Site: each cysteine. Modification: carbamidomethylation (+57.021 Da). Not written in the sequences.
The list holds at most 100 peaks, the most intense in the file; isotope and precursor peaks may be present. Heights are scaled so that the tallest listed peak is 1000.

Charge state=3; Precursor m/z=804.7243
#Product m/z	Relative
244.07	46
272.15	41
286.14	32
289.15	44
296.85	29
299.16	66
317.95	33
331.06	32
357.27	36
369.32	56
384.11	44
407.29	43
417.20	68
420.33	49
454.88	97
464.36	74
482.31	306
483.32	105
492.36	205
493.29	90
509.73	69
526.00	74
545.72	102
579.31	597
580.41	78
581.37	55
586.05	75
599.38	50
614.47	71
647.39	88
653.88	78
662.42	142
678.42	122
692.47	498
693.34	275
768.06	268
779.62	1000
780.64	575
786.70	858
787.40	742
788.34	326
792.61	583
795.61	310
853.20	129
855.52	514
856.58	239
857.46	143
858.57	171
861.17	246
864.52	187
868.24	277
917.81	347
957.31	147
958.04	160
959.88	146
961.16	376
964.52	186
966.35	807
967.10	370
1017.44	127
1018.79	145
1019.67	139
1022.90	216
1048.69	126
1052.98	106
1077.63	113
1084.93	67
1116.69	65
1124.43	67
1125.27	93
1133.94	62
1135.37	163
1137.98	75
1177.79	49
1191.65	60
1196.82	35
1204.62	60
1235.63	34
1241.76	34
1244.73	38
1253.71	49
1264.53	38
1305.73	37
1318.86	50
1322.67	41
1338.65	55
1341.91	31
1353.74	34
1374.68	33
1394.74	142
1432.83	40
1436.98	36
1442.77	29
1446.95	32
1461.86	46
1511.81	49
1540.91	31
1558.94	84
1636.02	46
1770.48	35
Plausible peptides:
1. GPVDIPVGEVDDSNYYLSPTFK [high, 90%]
Modifications: none
Elemental formula: C110H162N24O37
Theoretical neutral mass: 2411.1533 Da
Intensity explained: 42%
Backbone bonds with an ion: 8 of 21
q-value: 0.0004
Stretches of unproven order: G1-D4, P6-V7, G8-E9, V10-N14, L17-S18, P19-K22
Peak labels: 369.32 b4+, 464.36 b5-H2O+, 482.31 b5+, 483.32 b5+ isotope, 492.36 y4+, 493.29 y4+ isotope, 579.31 y5+ or b6+, 678.42 b7+, 692.47 y6+, 693.34 y6+ isotope, 779.62 b15++, 855.52 y7+, 856.58 y7+ isotope, 861.17 b16++, 864.52 b9+, 868.24 y15++, 917.81 y16++ or b17++, 961.16 b18++, 966.35 y17++, 1022.90 y18++, 1394.74 b14+

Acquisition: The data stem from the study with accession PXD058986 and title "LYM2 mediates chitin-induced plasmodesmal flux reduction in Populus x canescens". Sampled organism(s): Populus tremula x Populus alba. Sample conditions: strain: INRA 717-1B4; material: leaf; extract: chitin bead affinity pull-down, SDS-PAGE gel slice in-gel tryptic digest. Protein digestion was performed with trypsin. The instrument in this experiment was LTQ Orbitrap Velos. Fragment m/z values are accurate only to about 0.5.